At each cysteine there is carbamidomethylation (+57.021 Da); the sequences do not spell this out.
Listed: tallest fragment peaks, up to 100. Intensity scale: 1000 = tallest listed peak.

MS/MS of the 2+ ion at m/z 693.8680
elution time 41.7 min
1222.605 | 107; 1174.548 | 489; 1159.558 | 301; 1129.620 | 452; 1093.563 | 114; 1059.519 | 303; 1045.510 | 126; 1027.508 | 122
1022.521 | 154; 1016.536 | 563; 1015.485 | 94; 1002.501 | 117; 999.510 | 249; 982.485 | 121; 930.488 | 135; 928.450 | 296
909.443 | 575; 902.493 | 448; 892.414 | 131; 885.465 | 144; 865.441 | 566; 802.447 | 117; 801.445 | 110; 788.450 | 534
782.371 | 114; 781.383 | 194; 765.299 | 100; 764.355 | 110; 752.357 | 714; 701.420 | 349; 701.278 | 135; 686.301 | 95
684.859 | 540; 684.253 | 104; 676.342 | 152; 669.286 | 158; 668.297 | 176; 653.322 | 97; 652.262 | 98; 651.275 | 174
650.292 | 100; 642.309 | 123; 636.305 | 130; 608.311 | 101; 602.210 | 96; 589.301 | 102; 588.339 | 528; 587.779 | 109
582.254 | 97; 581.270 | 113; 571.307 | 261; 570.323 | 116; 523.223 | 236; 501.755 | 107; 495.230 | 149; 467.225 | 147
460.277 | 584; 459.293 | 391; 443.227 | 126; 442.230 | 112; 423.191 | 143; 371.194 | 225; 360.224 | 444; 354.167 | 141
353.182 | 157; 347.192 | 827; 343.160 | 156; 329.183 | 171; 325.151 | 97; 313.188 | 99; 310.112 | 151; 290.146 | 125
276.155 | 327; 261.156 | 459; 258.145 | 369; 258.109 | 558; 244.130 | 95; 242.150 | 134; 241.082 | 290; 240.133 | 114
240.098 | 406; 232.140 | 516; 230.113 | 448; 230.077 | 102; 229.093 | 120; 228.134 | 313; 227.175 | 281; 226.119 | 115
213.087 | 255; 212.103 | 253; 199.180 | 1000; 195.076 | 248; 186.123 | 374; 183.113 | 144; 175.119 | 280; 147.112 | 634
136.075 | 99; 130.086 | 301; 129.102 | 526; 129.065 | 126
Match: QELNNSLQIAEK (very high)
Modified residues: none
Monoisotopic mass: 1385.7151 Da
Precursor error: +4.6 ppm
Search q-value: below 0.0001
Protein match: Clusterin (CLU, A0A6J2DAG9)
Protein positions: 320-331
Protein's organism: Zalophus californianus
Measured neutral mass: 1385.721 Da
Peaks accounted for:
  129.102 y1-H2O
  130.086 y1-NH3
  147.112 y1
  228.134 LN internal
  229.093 NN internal
  230.113 a2
  240.098 b2-H2O
  241.082 b2-NH3
  242.150 LQ internal
  258.109 b2
  258.145 y2-H2O
  276.155 y2
  313.188 QIA internal
  329.183 y3-H2O
  347.192 y3
  353.182 b3-H2O
  354.167 b3-NH3
  371.194 b3
  442.230 QIAE internal
  443.227 NSLQ internal
  460.277 y4
  467.225 b4-H2O
  570.323 y5-H2O
  571.307 y5-NH3
  581.270 b5-H2O
  582.254 b5-NH3
  588.339 y5
  668.297 b6-H2O
  669.286 b6-NH3
  684.859 prec-H2O++
  701.420 y6
  781.383 b7-H2O
  782.371 b7-NH3
  788.450 y7
  885.465 y8-NH3
  902.493 y8
  909.443 b8-H2O
  999.510 y9-NH3
  1016.536 y9
  1022.521 b9-H2O
  1093.563 b10-H2O
  1129.620 y10
  1222.605 b11-H2O

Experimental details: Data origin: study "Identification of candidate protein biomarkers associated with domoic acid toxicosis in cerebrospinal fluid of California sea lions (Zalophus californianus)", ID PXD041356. The analysed material came from Zalophus californianus. Sample conditions: material: cerebrospinal fluid; setting: stranded animals in rehabilitation, collected post-mortem. The peptides result from digestion with trypsin. Acquired on Orbitrap Fusion Lumos.